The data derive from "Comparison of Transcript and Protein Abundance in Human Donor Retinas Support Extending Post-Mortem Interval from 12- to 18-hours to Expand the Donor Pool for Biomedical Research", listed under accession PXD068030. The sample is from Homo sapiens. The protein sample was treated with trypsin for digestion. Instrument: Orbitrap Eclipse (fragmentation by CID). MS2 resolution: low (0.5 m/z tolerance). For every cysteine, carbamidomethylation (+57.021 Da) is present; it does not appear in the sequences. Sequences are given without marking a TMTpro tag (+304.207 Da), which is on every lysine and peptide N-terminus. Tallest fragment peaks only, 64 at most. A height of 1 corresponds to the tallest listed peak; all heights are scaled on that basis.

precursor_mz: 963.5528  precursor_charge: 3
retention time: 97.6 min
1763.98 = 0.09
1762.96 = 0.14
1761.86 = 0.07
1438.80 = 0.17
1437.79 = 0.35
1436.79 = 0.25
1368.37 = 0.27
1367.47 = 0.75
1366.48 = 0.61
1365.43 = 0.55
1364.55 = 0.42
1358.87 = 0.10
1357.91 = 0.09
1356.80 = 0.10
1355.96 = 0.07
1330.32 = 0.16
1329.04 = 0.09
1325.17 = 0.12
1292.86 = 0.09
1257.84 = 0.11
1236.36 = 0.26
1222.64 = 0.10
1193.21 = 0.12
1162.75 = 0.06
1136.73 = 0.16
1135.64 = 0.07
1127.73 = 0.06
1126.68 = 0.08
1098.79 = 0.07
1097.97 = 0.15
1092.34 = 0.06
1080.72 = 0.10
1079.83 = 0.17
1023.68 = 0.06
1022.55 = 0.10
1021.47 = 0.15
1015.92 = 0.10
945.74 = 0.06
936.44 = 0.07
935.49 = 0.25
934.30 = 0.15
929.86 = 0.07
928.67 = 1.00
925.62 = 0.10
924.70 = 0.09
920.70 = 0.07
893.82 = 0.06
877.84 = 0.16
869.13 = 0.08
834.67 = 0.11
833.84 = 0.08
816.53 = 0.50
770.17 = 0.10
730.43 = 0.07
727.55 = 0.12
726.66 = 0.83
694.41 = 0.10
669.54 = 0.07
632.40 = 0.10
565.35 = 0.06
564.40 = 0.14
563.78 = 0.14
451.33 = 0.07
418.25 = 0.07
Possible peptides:
- LFEKPLDSQSIYQ[Deamidated]LIEISR | fair, 75%
- LFEKPLDSQ[Deamidated]SIYQLIEISR | speculative, 15%
The site of the modification is ambiguous.
Organism: Homo sapiens | Neutral mass: 2887.637 Da
Peak assignments under the best match: {"730.43": "y6", "1135.64": "y9", "1222.64": "y10", "1437.79": "y12", "1762.96": "y15", "1097.97": "y16^2", "1162.75": "y17^2", "1236.36": "y18^2", "418.25": "b1", "694.41": "b3", "1126.68": "b4", "563.78": "b4^2", "726.66": "b7^2", "770.17": "b8^2", "877.84": "b10^2", "934.30": "b11^2", "1015.92": "b12^2", "1136.73": "b14^2", "1193.21": "b15^2", "1257.84": "b16^2", "1438.80": "y12 M+1", "1763.98": "y15 M+1"}